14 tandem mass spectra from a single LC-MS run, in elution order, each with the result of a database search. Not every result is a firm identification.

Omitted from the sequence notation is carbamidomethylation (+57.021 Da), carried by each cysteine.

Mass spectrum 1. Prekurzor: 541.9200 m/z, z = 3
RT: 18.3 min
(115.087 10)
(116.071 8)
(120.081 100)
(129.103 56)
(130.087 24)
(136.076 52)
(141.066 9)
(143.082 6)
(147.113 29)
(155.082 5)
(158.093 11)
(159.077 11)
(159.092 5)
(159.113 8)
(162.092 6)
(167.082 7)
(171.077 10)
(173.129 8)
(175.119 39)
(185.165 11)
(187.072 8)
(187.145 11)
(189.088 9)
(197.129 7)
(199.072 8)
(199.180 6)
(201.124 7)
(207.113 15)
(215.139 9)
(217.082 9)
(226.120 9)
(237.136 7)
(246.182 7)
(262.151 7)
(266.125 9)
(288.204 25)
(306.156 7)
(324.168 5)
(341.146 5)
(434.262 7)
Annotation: 147.113 (y1) | 246.182 (y2) | 434.262 (y4) | 129.103 (y1-H2O) | 130.087 (y1-NH3) | 207.113 (a2) | 306.156 (SVH-H2O internal) | 324.168 (SVH internal) | 120.081 (imm F)
Call: FSVHQQSEMDTSVK isolated at M+1
Certainty: 0.40
Lower-ranked matches: FSVHQQ(+0.98)SEMDTSVK (0.10); FSVHQ(+0.98)QSEMDTSVK (0.10); another sequence or form (0.40)

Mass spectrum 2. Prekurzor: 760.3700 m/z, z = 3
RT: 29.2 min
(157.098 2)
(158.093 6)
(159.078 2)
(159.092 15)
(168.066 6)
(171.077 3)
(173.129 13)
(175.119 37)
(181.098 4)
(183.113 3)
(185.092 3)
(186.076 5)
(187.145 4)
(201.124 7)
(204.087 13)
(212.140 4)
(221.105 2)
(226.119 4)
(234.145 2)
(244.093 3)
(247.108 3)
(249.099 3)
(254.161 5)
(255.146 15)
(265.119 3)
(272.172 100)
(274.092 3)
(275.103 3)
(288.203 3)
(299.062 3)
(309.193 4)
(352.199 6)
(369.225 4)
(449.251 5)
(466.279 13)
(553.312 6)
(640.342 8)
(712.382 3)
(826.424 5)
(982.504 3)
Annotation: 175.119 (y1) | 272.172 (y2) | 369.225 (y3) | 466.279 (y4) | 553.312 (y5) | 640.342 (y6) | 826.424 (y7) | 982.504 (y9) | 201.124 (b2) | 158.093 (y1-NH3) | 254.161 (y2-H2O) | 255.146 (y2-NH3) | 352.199 (y3-NH3) | 449.251 (y4-NH3) | 183.113 (b2-H2O) | 173.129 (a2) | 157.098 (VG internal) | 185.092 (SP internal) | 244.093 (DQ internal) | 159.092 (imm W)
Call: SIYCTSKDDQVGVWSSPPPR
Certainty: 0.90
Modifications: only the fixed ones

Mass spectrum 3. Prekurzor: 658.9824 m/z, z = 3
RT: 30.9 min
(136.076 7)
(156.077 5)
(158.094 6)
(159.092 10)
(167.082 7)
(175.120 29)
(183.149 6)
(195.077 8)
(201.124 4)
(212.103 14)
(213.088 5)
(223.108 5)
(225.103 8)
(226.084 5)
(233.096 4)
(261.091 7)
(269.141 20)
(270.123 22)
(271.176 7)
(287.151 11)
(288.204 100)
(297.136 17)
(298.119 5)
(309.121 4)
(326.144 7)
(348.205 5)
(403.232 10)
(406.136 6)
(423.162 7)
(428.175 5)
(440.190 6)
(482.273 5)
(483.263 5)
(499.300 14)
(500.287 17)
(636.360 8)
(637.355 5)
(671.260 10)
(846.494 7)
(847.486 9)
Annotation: 175.120 (y1) | 288.204 (y2) | 403.232 (y3) | 500.287 (y4) | 637.355 (y5) | 847.486 (y7) | 158.094 (y1-NH3) | 271.176 (y2-NH3) | 482.273 (y4-H2O) | 483.263 (y4-NH3) | 297.136 (b2-H2O) | 298.119 (b2-NH3) | 428.175 (b3-H2O) | 671.260 (b5-H2O) | 287.151 (a2) | 212.103 (NP internal) | 213.088 (PN(+0.98) internal) | 233.096 (ME-CO internal) | 261.091 (ME internal) | 348.205 (PIH internal) | 440.190 (NPNN internal) | 159.092 (imm W)
Call: QWMENPNNNPIHPN(+0.98)LR
Certainty: 0.80
Lower-ranked matches: another sequence or form (0.20)

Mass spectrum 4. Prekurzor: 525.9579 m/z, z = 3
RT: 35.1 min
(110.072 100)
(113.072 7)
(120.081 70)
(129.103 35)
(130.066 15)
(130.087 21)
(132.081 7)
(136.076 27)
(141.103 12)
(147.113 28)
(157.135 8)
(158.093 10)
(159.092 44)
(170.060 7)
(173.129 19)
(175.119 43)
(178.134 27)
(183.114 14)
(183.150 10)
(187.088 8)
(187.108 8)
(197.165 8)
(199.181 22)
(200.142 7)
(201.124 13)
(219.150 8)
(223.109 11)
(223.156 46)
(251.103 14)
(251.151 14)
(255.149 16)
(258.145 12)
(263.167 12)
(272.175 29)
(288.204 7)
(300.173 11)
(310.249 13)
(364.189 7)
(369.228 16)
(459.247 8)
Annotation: 175.119 (y1) | 272.175 (y2) | 369.228 (y3) | 263.167 (y4^2) | 251.151 (b2) | 158.093 (y1-NH3) | 255.149 (y2-NH3) | 223.156 (a2) | 173.129 (LS-CO internal) | 183.114 (LS-H2O internal) | 201.124 (LS internal) | 300.173 (IW internal) | 110.072 (imm H) | 159.092 (imm W)
Call: HIWLSIWDRPPR
Certainty: 0.90
Modifications: none

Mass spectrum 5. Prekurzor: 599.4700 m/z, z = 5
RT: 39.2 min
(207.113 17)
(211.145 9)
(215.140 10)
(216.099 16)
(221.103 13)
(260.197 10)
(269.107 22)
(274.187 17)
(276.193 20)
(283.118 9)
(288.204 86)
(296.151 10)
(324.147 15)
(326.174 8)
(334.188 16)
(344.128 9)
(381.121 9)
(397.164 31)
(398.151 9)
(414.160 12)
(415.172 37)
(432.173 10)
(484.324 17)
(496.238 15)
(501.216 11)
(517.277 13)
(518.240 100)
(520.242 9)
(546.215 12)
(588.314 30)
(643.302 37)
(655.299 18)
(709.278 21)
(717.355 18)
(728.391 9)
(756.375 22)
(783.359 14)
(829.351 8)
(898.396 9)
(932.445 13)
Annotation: 518.240 (y4) | 655.299 (y5) | 783.359 (y6) | 415.172 (b3) | 546.215 (b4) | 709.278 (b5) | 501.216 (y4-NH3) | 397.164 (b3-H2O) | 398.151 (b3-NH3) | 334.188 (PVH internal) | 344.128 (PMD internal) | 432.173 (YHM internal)
Call: NYHMYVYPVHWQ(+0.98)FSELDQHPMDR
Certainty: 0.75
Lower-ranked matches: NYHMYVYPVHWQFSELDQHPMDR isolated at M+1 (0.15)

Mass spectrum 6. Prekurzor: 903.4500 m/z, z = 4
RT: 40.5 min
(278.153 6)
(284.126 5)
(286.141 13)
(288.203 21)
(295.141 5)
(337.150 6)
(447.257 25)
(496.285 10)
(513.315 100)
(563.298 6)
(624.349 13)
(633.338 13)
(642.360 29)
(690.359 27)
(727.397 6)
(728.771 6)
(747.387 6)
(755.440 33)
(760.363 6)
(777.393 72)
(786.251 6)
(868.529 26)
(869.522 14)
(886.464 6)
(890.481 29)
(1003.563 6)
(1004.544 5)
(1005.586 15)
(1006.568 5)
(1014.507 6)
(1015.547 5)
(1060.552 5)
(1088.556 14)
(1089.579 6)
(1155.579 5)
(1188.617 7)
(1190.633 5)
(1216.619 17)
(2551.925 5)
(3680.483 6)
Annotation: 288.203 (y2) | 513.315 (y4) | 642.360 (y5) | 755.440 (y6) | 868.529 (y7) | 1005.586 (y8) | 747.387 (b6) | 1088.556 (b9) | 1216.619 (b10) | 496.285 (y4-NH3) | 624.349 (y5-H2O) | 286.141 (b3-H2O) | 1188.617 (a10)
Call: TTTWTRPIMQLAEDGASGSATNSNNHLIEPQIR isolated at M+1
Certainty: 0.65
Lower-ranked matches: TTTWTRPIMQLAEDGASGSATNSNN(+0.98)HLIEPQIR (0.10); TTTWTRPIMQLAEDGASGSATNSN(+0.98)NHLIEPQIR (0.05); TTTWTRPIMQLAEDGASGSATN(+0.98)SNNHLIEPQIR (0.05)

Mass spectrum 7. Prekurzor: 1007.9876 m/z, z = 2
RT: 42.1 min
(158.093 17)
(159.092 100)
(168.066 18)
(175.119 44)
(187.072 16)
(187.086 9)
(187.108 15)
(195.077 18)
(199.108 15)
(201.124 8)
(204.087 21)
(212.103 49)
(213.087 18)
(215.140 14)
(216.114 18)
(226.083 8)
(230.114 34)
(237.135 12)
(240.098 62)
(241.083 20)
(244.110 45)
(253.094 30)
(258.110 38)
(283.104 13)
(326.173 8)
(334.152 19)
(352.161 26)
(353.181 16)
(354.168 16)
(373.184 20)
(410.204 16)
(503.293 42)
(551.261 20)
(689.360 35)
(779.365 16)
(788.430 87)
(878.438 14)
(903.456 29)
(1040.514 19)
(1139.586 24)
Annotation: 175.119 (y1) | 503.293 (y4) | 689.360 (y6) | 788.430 (y7) | 903.456 (y8) | 1040.514 (y9) | 1139.586 (y10) | 258.110 (b2) | 158.093 (y1-NH3) | 373.184 (y3-NH3) | 240.098 (b2-H2O) | 241.083 (b2-NH3) | 353.181 (b3-H2O) | 354.168 (b3-NH3) | 410.204 (b4-H2O) | 230.114 (a2) | 187.072 (GE internal) | 216.114 (GW-CO internal) | 237.135 (VH internal) | 244.110 (GW internal) | 253.094 (HD internal) | 352.161 (DVH internal) | 159.092 (imm W)
Call: QEIGWFDVHDVGELNTR
Certainty: 0.99
Modifications: none

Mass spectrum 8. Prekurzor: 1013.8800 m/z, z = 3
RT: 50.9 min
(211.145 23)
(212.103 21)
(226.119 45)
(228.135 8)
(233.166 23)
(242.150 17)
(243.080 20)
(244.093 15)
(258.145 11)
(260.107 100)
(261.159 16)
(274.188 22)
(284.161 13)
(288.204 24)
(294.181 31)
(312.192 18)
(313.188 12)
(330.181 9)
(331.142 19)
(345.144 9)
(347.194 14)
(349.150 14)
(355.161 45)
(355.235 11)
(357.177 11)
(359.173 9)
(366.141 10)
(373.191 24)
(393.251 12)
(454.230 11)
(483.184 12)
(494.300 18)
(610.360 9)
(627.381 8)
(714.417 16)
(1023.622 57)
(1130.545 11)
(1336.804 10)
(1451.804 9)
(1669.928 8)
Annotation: 288.204 (y2) | 627.381 (y5) | 714.417 (y6) | 1023.622 (y9) | 1336.804 (y12) | 1669.928 (y15) | 260.107 (b2) | 373.191 (b3) | 610.360 (y5-NH3) | 243.080 (b2-NH3) | 313.188 (LQA internal) | 345.144 (QTN(+0.98) internal) | 355.235 (QIL internal) | 494.300 (PVISP internal)
Call: MQILQAVQTN(+0.98)ELAFDNAKPVISPLELR
Certainty: 0.40
Lower-ranked matches: MQILQ(+0.98)AVQTNELAFDNAKPVISPLELR (0.25); MQILQAVQ(+0.98)TNELAFDNAKPVISPLELR (0.20); another sequence or form (0.15)

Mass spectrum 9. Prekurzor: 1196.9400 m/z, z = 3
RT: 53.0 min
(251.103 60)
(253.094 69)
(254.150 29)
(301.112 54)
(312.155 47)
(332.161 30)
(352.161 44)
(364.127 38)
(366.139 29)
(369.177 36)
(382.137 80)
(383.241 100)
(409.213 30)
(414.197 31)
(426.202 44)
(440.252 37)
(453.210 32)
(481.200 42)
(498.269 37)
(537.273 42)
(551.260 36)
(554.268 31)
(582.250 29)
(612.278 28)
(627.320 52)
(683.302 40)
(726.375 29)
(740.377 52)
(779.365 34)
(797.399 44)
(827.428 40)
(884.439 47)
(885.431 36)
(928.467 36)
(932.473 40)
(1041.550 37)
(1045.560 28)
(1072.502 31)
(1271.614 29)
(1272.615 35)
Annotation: 383.241 (y3) | 498.269 (y4) | 627.320 (y5) | 726.375 (y6) | 827.428 (y7) | 928.467 (y8) | 1041.550 (y9) | 440.252 (b4) | 740.377 (b6) | 797.399 (b7) | 884.439 (b8) | 1072.502 (b10) | 1271.614 (b12) | 537.273 (b5-NH3) | 301.112 (DNA internal) | 312.155 (PDV internal) | 352.161 (DHV internal) | 364.127 (EDH-H2O internal) | 382.137 (EDH internal) | 414.197 (ALDN internal) | 426.202 (PDVN internal) | 612.278 (PDVNW internal) | 1272.615 (b12 iso1)
Call: KPDVNWGSSTQALSYVSALDNALELTTVEDHVK isolated at M+1
Certainty: 0.90
Modifications: none

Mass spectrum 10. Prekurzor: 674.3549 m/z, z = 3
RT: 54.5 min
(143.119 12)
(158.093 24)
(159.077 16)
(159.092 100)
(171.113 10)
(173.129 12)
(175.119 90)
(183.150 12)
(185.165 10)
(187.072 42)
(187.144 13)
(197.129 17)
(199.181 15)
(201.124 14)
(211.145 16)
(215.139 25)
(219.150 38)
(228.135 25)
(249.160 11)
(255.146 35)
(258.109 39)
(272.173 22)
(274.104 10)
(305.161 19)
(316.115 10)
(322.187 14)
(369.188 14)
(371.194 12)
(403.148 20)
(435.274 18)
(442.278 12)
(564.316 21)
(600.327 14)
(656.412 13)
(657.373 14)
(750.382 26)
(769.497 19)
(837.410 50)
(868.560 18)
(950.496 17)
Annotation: 175.119 (y1) | 322.187 (y2) | 435.274 (y3) | 564.316 (y4) | 750.382 (y6) | 837.410 (y7) | 950.496 (y8) | 158.093 (y1-NH3) | 305.161 (y2-NH3) | 219.150 (a2) | 228.135 (GGL internal) | 274.104 (SGE internal) | 316.115 (GEE internal) | 403.148 (SGEE internal)
Call: FVGGLLSAYYLSGEEIFR
Certainty: 0.90
Modifications: none

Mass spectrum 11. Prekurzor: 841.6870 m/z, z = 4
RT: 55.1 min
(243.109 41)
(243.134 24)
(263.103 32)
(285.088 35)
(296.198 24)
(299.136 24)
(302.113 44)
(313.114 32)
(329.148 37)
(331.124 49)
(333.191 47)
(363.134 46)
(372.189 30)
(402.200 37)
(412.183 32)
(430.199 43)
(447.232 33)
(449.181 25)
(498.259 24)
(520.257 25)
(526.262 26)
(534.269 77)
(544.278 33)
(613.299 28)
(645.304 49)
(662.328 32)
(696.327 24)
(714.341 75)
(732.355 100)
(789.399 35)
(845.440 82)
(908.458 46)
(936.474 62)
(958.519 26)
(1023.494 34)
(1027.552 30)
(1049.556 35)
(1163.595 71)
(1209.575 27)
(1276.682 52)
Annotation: 333.191 (y2) | 447.232 (y3) | 534.269 (y4) | 662.328 (y5) | 908.458 (y7) | 1023.494 (y8) | 1209.575 (y9) | 372.189 (b3) | 544.278 (b5) | 732.355 (b7) | 845.440 (b8) | 958.519 (b9) | 645.304 (y5-NH3) | 526.262 (b5-H2O) | 613.299 (b6-H2O) | 714.341 (b7-H2O) | 1027.552 (b10-H2O) | 243.109 (GQG internal) | 263.103 (DF internal) | 302.113 (WD internal) | 313.114 (TN(+0.98)N-H2O internal) | 329.148 (N(+0.98)NV internal) | 331.124 (TN(+0.98)N internal) | 449.181 (WDF internal)
Call: KQDATSTIISITN(+0.98)NVIGQGLVWDFVQSNWK
Certainty: 0.35
Lower-ranked matches: KQDATSTIISITNN(+0.98)VIGQGLVWDFVQSNWK (0.35); KQDATSTIISITNNVIGQ(+0.98)GLVWDFVQSNWK (0.20); another sequence or form (0.10)

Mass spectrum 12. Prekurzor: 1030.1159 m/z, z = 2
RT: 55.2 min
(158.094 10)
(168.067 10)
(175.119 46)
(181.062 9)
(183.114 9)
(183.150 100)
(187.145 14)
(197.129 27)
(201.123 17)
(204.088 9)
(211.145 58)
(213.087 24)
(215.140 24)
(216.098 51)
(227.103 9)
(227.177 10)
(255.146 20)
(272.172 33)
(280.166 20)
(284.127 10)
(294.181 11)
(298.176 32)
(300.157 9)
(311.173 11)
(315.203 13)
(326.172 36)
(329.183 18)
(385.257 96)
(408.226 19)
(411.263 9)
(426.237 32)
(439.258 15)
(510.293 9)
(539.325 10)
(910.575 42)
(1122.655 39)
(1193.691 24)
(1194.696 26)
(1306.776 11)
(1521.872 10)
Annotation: 175.119 (y1) | 272.172 (y2) | 385.257 (y3) | 910.575 (y8) | 1122.655 (y10) | 1193.691 (y11) | 1306.776 (y12) | 1521.872 (y14) | 215.140 (b2) | 158.094 (y1-NH3) | 255.146 (y2-NH3) | 197.129 (b2-H2O) | 187.145 (a2) | 183.114 (IS-H2O internal) | 183.150 (IP-CO internal) | 201.123 (IS internal) | 211.145 (IP internal) | 213.087 (PD internal) | 216.098 (SQ internal) | 227.177 (LI internal) | 280.166 (PIS-H2O internal) | 284.127 (APD internal) | 298.176 (PIS internal) | 300.157 (LAD internal) | 311.173 (ISQ-H2O internal) | 326.172 (PDL internal) | 329.183 (ISQ internal) | 411.263 (IPIS internal) | 426.237 (PISQ internal) | 439.258 (PDLI internal) | 1194.696 (y11 iso1)
Call: LTIPISQIAPDLILADLPR
Certainty: 0.99
Modifications: none

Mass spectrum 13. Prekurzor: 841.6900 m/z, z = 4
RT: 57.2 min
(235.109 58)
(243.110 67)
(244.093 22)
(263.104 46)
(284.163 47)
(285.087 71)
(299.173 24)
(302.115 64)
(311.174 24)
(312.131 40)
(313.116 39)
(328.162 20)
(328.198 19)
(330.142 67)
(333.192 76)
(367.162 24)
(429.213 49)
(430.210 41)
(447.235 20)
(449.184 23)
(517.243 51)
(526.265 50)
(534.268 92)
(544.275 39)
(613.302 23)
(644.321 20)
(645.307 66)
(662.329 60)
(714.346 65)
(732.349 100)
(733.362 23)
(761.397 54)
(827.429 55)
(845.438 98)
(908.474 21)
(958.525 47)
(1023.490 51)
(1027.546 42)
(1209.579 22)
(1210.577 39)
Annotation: 333.192 (y2) | 447.235 (y3) | 534.268 (y4) | 662.329 (y5) | 761.397 (y6) | 908.474 (y7) | 1023.490 (y8) | 1209.579 (y9) | 544.275 (b5) | 732.349 (b7) | 845.438 (b8) | 958.525 (b9) | 430.210 (y3-NH3) | 517.243 (y4-NH3) | 644.321 (y5-H2O) | 645.307 (y5-NH3) | 526.265 (b5-H2O) | 613.302 (b6-H2O) | 714.346 (b7-H2O) | 827.429 (b8-H2O) | 1027.546 (b10-H2O) | 235.109 (DF-CO internal) | 243.110 (GQG internal) | 244.093 (QD internal) | 263.104 (DF internal) | 299.173 (IGQ internal) | 302.115 (WD internal) | 312.131 (QSN-H2O internal) | 330.142 (QSN internal) | 429.213 (VQSN internal) | 449.184 (WDF internal)
Call: KQDATSTIISITN(+0.98)NVIGQGLVWDFVQSNWK
Certainty: 0.25
Lower-ranked matches: KQDATSTIISITNN(+0.98)VIGQGLVWDFVQSNWK (0.25); KQDATSTIISITNNVIGQGLVWDFVQSNWK isolated at M+1 (0.20); KQDATSTIISITNNVIGQ(+0.98)GLVWDFVQSNWK (0.15)

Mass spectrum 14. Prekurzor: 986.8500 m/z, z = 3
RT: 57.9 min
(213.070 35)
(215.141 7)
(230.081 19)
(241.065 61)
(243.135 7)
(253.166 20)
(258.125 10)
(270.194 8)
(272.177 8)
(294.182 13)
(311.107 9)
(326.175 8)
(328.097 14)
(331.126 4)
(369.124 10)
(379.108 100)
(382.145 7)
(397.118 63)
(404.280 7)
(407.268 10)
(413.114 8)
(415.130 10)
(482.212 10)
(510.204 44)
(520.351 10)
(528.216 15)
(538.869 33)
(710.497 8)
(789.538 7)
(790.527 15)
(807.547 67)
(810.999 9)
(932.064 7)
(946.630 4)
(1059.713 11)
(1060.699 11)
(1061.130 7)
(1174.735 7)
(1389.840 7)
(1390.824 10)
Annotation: 710.497 (y6) | 807.547 (y7) | 404.280 (y7^2) | 538.869 (y9^2) | 810.999 (y14^2) | 932.064 (y16^2) | 270.194 (y2-H2O) | 790.527 (y7-NH3) | 946.630 (y8-NH3) | 1059.713 (y9-NH3) | 1174.735 (y10-NH3) | 1389.840 (y12-NH3) | 294.182 (PPV internal) | 331.126 (SQD internal) | 407.268 (PPVI internal) | 520.351 (PPVIL internal)
Call: CPSSLYMAWLETLSQDLRPPVILIR
Certainty: 0.60
Lower-ranked matches: another sequence or form (0.40)

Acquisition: The biological source of the sample is Homo sapiens. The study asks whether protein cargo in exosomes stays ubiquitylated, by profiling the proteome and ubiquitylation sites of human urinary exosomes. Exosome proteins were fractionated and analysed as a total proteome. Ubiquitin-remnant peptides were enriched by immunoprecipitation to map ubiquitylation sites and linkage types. Sample details: material: urinary exosomes. Protease used: trypsin. The method of fragmentation was HCD.